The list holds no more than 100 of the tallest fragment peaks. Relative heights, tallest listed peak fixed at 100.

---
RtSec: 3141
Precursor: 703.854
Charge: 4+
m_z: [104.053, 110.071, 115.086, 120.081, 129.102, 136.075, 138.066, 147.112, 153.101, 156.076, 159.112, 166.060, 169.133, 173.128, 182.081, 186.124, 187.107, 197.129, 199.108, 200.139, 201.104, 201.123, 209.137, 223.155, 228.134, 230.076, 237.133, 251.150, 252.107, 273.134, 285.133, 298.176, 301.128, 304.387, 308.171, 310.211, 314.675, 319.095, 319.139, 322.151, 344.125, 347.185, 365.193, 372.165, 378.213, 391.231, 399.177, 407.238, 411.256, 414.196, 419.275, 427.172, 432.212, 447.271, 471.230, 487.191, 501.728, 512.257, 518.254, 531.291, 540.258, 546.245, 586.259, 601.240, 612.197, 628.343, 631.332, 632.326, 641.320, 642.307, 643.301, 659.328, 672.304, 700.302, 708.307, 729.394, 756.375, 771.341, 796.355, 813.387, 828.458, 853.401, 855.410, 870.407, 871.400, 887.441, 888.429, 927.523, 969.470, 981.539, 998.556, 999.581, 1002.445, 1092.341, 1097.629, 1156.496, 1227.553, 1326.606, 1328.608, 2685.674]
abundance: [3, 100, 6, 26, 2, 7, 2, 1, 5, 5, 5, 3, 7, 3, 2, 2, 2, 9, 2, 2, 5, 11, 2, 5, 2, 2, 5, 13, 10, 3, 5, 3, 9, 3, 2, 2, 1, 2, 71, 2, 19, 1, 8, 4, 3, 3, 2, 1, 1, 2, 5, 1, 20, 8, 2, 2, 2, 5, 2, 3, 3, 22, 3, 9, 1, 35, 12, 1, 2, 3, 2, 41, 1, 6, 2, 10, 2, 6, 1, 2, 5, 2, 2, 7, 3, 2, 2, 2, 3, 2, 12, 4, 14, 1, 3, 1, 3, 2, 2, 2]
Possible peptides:
#1 FFHNLPMDVNDSFHVAIVTPVIHY (fairly high, 90%)
PTMs: none
Calculated monoisotopic mass: 2811.3843 Da
Bond coverage: 10 of 23
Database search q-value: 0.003
Order not shown by the fragments: F1-N4, M7-D8, V9-I17, V21-I22
Fragment assignments: 110.071 is imm. H, 319.139 is y2+, 659.328 is b5+, 628.343 is y5+, 120.081 is imm. F, 546.245 is b4+, 344.125 is int(PMD), 1002.445 is b8+, 251.150 is int(IH), 631.332 is a5+, 201.123 is int(VT), 252.107 is int(HN), 729.394 is y6+, 301.128 is y2-H2O+, 197.129 is int(PV), 365.193 is int(HNL), 447.271 is int(PVIH), 136.075 is imm. Y, 169.133 is int(PV-CO), 700.302 is b12-H2O++, 285.133 is int(FH), 237.133 is int(HV), 223.155 is int(IH-CO), 512.257 is int(FHNL), 828.458 is y7+, 372.165 is int(SFH), 173.128 is int(VT-CO), 298.176 is int(VTP), 104.053 is imm. M, 531.291 is y4+, 642.307 is b5-NH3+, 310.211 is int(PVI), 487.191 is int(DSFH), 230.076 is int(ND), 399.177 is int(FHN), 414.196 is b3-H2O+, 501.728 is b8++, 209.137 is int(HV-CO), 756.375 is b6+, 182.081 is y1+, 641.320 is b5-H2O+, 200.139 is int(NL-CO), 228.134 is int(NL), 308.171 is int(HVA), 199.108 is int(TP), 411.256 is int(IVTP), 314.675 is y5++

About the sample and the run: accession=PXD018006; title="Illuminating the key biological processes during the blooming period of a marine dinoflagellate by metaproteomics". Material from Prorocentrum donghaiense was analysed. The sample: material: cells (field phytoplankton); setting: coastal sea, dinoflagellate bloom area; extract: tryptic peptides, high-pH reversed-phase fraction. Enzymatic digestion was performed using trypsin. How were the spectra acquired? On Q Exactive HF, using HCD.